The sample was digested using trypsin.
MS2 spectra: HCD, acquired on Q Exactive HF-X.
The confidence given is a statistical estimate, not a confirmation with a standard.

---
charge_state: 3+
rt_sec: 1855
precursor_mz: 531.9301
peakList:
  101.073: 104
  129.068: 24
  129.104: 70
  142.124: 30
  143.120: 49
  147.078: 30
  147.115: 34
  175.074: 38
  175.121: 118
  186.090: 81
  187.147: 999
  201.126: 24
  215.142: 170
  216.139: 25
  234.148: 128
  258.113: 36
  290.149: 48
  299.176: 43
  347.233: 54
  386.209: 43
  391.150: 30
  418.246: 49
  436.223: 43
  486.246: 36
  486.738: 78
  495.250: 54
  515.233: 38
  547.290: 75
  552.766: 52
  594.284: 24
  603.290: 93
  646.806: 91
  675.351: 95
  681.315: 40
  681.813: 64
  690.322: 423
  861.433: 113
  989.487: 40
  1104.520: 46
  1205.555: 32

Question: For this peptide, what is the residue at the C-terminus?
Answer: R, arginine.

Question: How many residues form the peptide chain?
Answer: It has 13 residues.

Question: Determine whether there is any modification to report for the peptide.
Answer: No modification to report.

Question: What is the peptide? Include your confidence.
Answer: TLSSTDQWQEKDR
Estimated confidence: almost certain

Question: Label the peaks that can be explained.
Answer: 101.073 is Q immonium | 147.078 is internal SS-28 | 175.074 is internal SS | 175.121 is y1 | 187.147 is a2 | 201.126 is internal LS | 215.142 is b2 | 258.113 is internal QE | 290.149 is y2 | 386.209 is internal QEK | 391.150 is internal SSTD | 418.246 is y3 | 486.246 is y7-18^2 | 486.738 is y7-17^2 | 495.250 is y7^2 | 547.290 is y4 | 552.766 is y8^2 | 594.284 is y9-18^2 | 603.290 is y9^2 | 646.806 is y10^2 | 675.351 is y5 | 681.315 is y11-18^2 | 681.813 is y11-17^2 | 690.322 is y11^2 | 861.433 is y6 | 989.487 is y7 | 1104.520 is y8